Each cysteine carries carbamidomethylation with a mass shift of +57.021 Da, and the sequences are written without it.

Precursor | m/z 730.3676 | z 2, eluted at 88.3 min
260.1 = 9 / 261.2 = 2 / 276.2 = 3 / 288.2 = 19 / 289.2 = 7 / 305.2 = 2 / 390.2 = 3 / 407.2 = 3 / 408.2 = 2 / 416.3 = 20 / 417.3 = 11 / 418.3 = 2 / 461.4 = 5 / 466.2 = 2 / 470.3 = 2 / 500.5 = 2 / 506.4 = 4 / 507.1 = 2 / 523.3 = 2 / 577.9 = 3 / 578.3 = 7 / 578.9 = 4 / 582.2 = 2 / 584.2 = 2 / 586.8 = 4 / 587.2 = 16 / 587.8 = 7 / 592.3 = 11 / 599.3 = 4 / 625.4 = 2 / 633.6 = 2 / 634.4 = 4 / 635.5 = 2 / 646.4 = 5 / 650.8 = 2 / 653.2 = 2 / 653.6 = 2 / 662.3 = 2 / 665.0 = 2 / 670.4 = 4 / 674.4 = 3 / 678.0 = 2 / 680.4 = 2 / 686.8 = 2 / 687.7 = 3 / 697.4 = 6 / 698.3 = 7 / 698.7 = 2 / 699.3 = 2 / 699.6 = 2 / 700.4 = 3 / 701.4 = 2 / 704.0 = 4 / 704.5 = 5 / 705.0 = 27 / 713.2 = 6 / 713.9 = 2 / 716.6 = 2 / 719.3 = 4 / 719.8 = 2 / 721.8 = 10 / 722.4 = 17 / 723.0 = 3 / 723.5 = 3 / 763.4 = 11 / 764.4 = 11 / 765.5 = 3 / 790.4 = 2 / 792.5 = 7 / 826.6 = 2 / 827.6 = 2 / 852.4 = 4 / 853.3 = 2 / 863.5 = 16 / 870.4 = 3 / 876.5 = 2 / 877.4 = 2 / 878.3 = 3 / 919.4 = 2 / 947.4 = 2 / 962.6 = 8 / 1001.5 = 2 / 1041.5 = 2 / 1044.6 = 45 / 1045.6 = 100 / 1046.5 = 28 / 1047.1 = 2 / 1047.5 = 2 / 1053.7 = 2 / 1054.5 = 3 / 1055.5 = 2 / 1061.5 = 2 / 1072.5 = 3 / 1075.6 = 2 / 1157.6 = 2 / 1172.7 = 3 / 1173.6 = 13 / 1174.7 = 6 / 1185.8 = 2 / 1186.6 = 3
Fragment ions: 260.1 = a2; 276.2 = y2; 288.2 = b2; 390.2 = y3-NH3; 407.2 = y3; 416.3 = b3; 506.4 = y4; 587.2 = y10++; 634.4 = y5; 635.5 = y5 13C; 680.4 = b6-NH3; 697.4 = b6; 763.4 = y6; 826.6 = b7; 1044.6 = y9; 1053.7 = b9; 1172.7 = y10
Sequence: TWQPAIEQVMTR
Confidence in the match: 99%
Formula: C64H102N18O19S; Theoretical neutral mass: 1458.7289 Da; Error: -5.7 ppm; Bond coverage: 7 of 11; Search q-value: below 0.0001; Protein: Eukaryotic translation initiation factor 3 subunit A (AB1Y20_015703, A0AB34JZA6); Residues: 41-52; Organism: Prymnesium parvum; Observed mass: 1458.721 Da; Residues the ladder does not order: T1-W2, P4-I6, T11-R12

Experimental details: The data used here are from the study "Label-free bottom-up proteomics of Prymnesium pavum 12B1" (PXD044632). This sample is of Prymnesium parvum origin. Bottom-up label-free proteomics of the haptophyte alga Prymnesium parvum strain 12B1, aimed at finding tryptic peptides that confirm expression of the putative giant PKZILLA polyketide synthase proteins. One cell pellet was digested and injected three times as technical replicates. Sample conditions: strain: 12B1; material: lyophilized cell pellet; extract: tryptic peptides (urea/SDS lysate). The peptides result from digestion with trypsin. How were the spectra acquired? On Orbitrap Fusion, using CID. Low-resolution MS/MS; allow 0.5 m/z on fragment masses.